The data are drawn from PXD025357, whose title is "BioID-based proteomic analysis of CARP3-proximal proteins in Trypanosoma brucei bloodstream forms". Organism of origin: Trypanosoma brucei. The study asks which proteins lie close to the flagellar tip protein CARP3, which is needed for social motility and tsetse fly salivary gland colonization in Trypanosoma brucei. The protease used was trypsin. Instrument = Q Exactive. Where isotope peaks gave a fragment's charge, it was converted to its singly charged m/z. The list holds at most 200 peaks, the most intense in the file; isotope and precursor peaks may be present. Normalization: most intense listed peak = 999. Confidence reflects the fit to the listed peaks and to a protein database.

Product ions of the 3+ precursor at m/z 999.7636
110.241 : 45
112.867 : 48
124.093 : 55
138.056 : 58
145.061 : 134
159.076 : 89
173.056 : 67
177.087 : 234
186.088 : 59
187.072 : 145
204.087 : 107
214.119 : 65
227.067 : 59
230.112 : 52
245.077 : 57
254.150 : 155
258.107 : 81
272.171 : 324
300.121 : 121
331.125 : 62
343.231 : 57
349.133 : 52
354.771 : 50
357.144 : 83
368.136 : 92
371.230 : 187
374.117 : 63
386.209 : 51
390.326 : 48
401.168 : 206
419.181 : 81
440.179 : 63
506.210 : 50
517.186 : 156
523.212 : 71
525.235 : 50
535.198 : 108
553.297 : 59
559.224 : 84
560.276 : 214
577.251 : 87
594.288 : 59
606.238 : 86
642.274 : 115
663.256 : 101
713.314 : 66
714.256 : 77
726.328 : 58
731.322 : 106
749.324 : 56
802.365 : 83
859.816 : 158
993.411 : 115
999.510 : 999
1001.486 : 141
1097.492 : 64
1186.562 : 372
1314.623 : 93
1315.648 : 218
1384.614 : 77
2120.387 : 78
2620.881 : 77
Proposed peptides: {"DTTTSATAANNASASGSAVAENVNEGAGEN(deam)GSA": 0.90}
Theoretical neutral mass: 2996.2715 Da
Intensity explained: 26%
Bond coverage: 9 of 32
Protein match: RNA-binding protein (Tb11.01.5680, Q382C8)
Protein's organism: Trypanosoma brucei
Neutral mass: 2996.269 Da
Residues the ladder does not order: D1-T4, T7-A8, A9-E25, G28-E29, N30-G31, S32-A33
Fragment assignments:
177.087 → y_2
401.168 → b_4-H2O
517.186 → y_6-H2O
300.121 → b_3-H2O
535.198 → y_6
731.322 → b_8-H2O
663.256 → y_8
159.076 → y_2-H2O
577.251 → b_6
606.238 → y_7
802.365 → b_9-H2O
258.107 → int. EGA
419.181 → b_4
331.125 → y_4-H2O
186.088 → int. GAG
749.324 → b_8
349.133 → y_4
230.112 → int. ASA
506.210 → b_5